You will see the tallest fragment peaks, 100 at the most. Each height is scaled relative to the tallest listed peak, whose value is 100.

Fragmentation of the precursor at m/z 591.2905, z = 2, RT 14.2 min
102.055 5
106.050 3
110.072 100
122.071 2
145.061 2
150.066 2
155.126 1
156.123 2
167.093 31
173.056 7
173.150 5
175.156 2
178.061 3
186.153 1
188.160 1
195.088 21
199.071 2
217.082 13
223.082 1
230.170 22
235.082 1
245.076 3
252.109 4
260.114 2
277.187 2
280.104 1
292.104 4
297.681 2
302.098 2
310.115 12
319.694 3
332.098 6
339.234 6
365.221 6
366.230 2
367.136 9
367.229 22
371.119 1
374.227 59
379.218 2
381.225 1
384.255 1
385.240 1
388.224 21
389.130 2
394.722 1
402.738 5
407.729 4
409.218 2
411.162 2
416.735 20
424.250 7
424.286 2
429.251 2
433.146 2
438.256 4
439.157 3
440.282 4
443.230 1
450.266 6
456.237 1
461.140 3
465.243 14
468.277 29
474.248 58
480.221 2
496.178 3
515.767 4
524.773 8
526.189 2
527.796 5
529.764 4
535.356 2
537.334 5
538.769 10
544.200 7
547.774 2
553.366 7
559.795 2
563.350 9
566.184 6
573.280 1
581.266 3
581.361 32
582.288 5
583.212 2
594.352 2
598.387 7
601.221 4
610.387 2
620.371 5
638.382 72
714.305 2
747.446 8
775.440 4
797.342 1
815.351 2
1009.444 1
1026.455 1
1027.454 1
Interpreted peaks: 106.05 = y1 | 544.20 = y5 | 601.22 = y6 | 714.31 = y7 | 815.35 = y8 | 367.23 = b1 | 468.28 = b2 | 581.36 = b3 | 638.38 = b4 | 319.69 = b4^2 | 775.44 = b5 | 388.22 = b5^2 | 416.74 = b6^2 | 474.25 = b7^2 | 538.77 = b8^2 | 217.08 = y2-18 | 389.13 = y4-18 | 526.19 = y5-18 | 583.21 = y6-18 | 797.34 = y8-18 | 450.27 = b2-18 | 563.35 = b3-18 | 620.37 = b4-18 | 379.22 = b5-18^2 | 407.73 = b6-18^2 | 465.24 = b7-18^2 | 529.76 = b8-18^2 | 339.23 = a1 | 440.28 = a2 | 553.37 = a3 | 610.39 = a4 | 747.45 = a5 | 582.29 = prec-18^2 | 145.06 = GD-28 internal | 167.09 = GH-28 internal | 173.06 = GD internal | 195.09 = GH internal | 245.08 = DE internal | 252.11 = GHG internal | 302.10 = GDE internal | 310.12 = HGD internal | 367.14 = GHGD internal | 409.22 = TLGH internal | 439.16 = HGDE internal | 102.06 = imm(E) | 110.07 = imm(H) | 230.17 = intact tag
Candidates:
* [TMT6plex]-HTLGHGDES (confident, 99%)
Modifications: a TMT 6/10/11-plex tag on the N-terminus
Error: -0.9 ppm
Bonds covered: 8 of 8
Measured neutral mass: 1180.566 Da

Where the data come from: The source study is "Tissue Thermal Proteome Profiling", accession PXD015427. Taxon: Rattus norvegicus. Peptides were generated by digestion with trypsin. MS instrument: Q Exactive | fragmentation: HCD.